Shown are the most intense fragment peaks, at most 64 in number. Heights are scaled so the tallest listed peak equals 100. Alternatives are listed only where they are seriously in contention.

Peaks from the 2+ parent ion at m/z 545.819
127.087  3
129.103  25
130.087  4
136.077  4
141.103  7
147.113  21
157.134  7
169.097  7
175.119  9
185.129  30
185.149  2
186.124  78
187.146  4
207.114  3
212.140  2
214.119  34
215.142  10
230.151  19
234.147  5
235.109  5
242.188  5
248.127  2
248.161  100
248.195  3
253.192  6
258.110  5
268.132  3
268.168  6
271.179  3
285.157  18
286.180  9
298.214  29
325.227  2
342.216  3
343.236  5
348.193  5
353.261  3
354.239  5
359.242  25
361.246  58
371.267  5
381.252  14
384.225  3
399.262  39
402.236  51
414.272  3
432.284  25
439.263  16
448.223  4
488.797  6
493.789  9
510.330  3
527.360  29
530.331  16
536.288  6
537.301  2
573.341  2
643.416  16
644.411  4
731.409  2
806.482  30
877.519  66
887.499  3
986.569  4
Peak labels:
y1 +K 147.113
y2 +S 234.147
y4 +PA 402.236
y5 +K 530.331
y6 +L 643.416
y7 +Y 806.482
y8 +A 877.519
y8 2+ 439.263
y9 2+ +V 488.797
b2 +NV 214.119
b3 +A 285.157
b4 +Y 448.223
y1-H2O 129.103
y1-NH3 130.087
y4-H2O 384.225
b3-NH3 268.132
a2 186.124
prec-NH3 2+ 537.301
int PA-CO 141.103
int PA 169.097
int AY-CO 207.114
int AY 235.109
int LK 242.188
int AYL 348.193
imm(Y) 136.077
Possible identities:
#1 NVAYLKPASK 0.99
Mods: none
Explained intensity: 47%
Bonds covered: 8 of 9
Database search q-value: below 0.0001
Taxon: Methanococcus maripaludis

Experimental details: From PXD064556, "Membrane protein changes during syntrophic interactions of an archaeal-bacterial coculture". The study covers Nitratidesulfovibrio vulgaris str. Hildenborough and Methanococcus maripaludis S2. Sample details: material: whole cells; medium: CCMA medium, anaerobic, 37 °C; time: stationary phase. Proteins were proteolysed with trypsin. Instrument: Orbitrap Exploris 480 (fragmentation by HCD).